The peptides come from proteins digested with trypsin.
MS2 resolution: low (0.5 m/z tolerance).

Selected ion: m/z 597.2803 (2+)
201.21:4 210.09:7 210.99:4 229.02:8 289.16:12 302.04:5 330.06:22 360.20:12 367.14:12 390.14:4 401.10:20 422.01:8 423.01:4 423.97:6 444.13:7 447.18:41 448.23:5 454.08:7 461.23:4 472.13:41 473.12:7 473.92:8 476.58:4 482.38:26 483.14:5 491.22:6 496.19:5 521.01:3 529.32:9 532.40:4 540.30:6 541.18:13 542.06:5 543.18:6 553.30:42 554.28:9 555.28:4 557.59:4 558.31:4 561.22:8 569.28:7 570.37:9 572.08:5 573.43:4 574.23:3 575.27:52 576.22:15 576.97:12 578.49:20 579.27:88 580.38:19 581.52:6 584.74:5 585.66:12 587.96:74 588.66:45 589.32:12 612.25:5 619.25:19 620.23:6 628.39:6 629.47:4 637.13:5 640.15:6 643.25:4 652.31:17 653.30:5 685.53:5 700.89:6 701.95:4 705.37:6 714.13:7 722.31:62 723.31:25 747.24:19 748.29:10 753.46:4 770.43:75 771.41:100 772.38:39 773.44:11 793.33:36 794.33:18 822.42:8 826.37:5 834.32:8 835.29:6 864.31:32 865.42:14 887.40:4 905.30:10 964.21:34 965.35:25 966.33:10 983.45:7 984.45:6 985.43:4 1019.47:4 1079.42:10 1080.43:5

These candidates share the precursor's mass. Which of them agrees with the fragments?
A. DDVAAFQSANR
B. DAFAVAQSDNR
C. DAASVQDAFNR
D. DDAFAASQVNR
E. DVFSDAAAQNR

DDVAAFQSANR, candidate A. Matches among the b and y ions: 16 for A, 6 for B, 5 for C, 6 for D and 3 for E.

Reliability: very high
Interpreted peaks: {"y2": 289.16, "y3": 360.20, "y4": 447.18, "y5": 575.27, "y6": 722.31, "y7": 793.33, "y8": 864.31, "y9^2+": 482.38, "b3": 330.06, "b4": 401.10, "b5": 472.13, "b6": 619.25, "b7": 747.24, "b8": 834.32, "b9": 905.30, "b10": 1019.47, "y6-NH3": 705.37, "b5-H2O": 454.08, "b9-H2O": 887.40, "a3": 302.04, "a5": 444.13, "prec-H2O^2+": 587.96, "y4 M+1": 448.23, "b5 M+1": 473.12, "y5 M+1": 576.22, "b6 M+1": 620.23, "y6 M+1": 723.31, "b7 M+1": 748.29, "y7 M+1": 794.33, "y8 M+1": 865.42}